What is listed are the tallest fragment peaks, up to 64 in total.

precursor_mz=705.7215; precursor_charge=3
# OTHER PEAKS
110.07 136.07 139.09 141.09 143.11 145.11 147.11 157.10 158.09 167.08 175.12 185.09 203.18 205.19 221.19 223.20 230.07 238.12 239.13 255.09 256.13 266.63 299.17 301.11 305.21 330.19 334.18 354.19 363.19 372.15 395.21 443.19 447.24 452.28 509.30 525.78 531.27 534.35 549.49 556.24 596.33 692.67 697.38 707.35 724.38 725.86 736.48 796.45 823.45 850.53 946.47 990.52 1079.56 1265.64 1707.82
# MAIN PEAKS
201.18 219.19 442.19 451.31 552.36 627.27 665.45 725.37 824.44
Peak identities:
* 451.31 = y1
* 552.36 = y2
* 665.45 = y3
* 736.48 = y4
* 850.53 = y5
* 452.28 = b1
* 509.30 = b2
* 596.33 = b3
* 725.37 = b4
* 824.44 = b5
* 1079.56 = b8
* 534.35 = y2-H2O
* 823.45 = y14-H2O²⁺
* 707.35 = b4-H2O
* 990.52 = b7-H2O
* 697.38 = a4
* 796.45 = a5
* 157.10 = internal PS-CO
* 167.08 = internal PS-H2O
* 185.09 = internal PS
* 230.07 = internal DN
* 238.12 = internal PSA-H2O
* 256.13 = internal PSA
* 299.17 = internal NAL
* 301.11 = internal ADN
* 372.15 = internal AADN
* 442.19 = internal PSAAD
* 305.21 = tag ion
Proposed peptides:
* [iTRAQ8plex]-FGSEVPSAADNALTK[iTRAQ8plex] - 99%
PTMs: an iTRAQ 8-plex tag on the N-terminus and an iTRAQ 8-plex tag on K15
Elemental formula: C79[13C]14H151N23[15N]2O30
Precursor error: -2.0 ppm
Intensity explained: 67%
Backbone bonds with an ion: 11 of 14
From protein: V-SNARE coiled-coil homology domain-containing protein (PTTT1_LOCUS37370, A0A8J9X618)
Protein's organism: Phaeodactylum tricornutum
Precursor neutral mass: 2114.143 Da

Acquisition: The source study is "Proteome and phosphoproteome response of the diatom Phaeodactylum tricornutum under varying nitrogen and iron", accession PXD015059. The sample under study is from Phaeodactylum tricornutum. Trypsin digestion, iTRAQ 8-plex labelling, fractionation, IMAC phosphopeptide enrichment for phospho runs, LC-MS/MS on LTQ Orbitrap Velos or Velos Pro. Sample conditions: material: cells. Peptides were produced with trypsin as the protease. Tandem mass spectra were obtained on LTQ Orbitrap Velos.